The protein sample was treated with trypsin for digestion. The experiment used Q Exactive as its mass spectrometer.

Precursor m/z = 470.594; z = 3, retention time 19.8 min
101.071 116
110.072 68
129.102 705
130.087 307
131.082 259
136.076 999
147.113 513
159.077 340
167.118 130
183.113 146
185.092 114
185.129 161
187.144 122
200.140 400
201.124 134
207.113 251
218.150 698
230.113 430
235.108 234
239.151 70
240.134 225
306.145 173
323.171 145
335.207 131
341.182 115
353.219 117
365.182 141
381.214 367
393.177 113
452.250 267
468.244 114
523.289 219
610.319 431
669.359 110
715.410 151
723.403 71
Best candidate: QKLDTTLSAAYAK, probability 0.99
Modifications: none
Molecular formula: C62H104N16O21
Monoisotopic mass: 1408.7562 Da
Explained intensity: 84%
Bond coverage: 7 of 12
Peak annotations: {"a1": 101.071, "y1-H2O": 129.102, "y1-NH3": 130.087, "internal SA-CO": 131.082, "imm Y": 136.076, "y1": 147.113, "internal SA": 159.077, "y2-H2O": 200.140, "y2-NH3": 201.124, "internal AY-CO": 207.113, "y2": 218.150, "internal SAA": 230.113, "internal AY": 235.108, "b2-H2O": 239.151, "b2-NH3": 240.134, "internal AAY": 306.145, "b3-NH3": 353.219, "y3": 381.214, "internal SAAY": 393.177, "y4": 452.250, "b4-NH3": 468.244, "y5": 523.289, "y6": 610.319, "b6-H2O": 669.359, "y7": 723.403}